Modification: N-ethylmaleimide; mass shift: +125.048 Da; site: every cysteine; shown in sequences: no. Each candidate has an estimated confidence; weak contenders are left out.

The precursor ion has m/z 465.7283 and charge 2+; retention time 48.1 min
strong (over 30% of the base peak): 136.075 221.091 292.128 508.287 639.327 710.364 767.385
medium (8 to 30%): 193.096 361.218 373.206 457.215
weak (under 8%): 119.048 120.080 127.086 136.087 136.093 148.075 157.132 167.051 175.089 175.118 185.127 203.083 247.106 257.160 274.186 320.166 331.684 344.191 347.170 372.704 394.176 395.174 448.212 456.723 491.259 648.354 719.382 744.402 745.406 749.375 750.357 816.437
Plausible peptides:
1. YGAMFSVR (very high)
PTMs: none
Chemical formula: C42H63N11O11S
Calculated mass: 929.4429 Da
Mass error: -0.9 ppm
Intensity explained: 89%
Bonds covered: 7 of 7
Measured neutral mass: 929.442 Da
Marked peaks: 175.118 y1, 274.186 y2, 361.218 y3, 508.287 y4, 639.327 y5, 320.166 y5++, 710.364 y6, 767.385 y7, 221.091 b2, 292.128 b3, 257.160 y2-NH3, 344.191 y3-NH3, 491.259 y4-NH3, 347.170 y6-NH3++, 749.375 y7-H2O, 750.357 y7-NH3, 203.083 b2-H2O, 193.096 a2, 456.723 precursor-H2O++, 457.215 precursor-NH3++, 120.080 F immonium, 136.075 Y immonium

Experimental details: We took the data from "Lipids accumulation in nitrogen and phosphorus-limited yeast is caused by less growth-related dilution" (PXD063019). Species listed for the study: Yarrowia lipolytica and Rhodotorula toruloides. Experimental condition: strain: IFO0880; material: cells; method: label-free data-dependent acquisition, Orbitrap Fusion Lumos. For digestion, trypsin was used. Tandem mass spectra were obtained by HCD.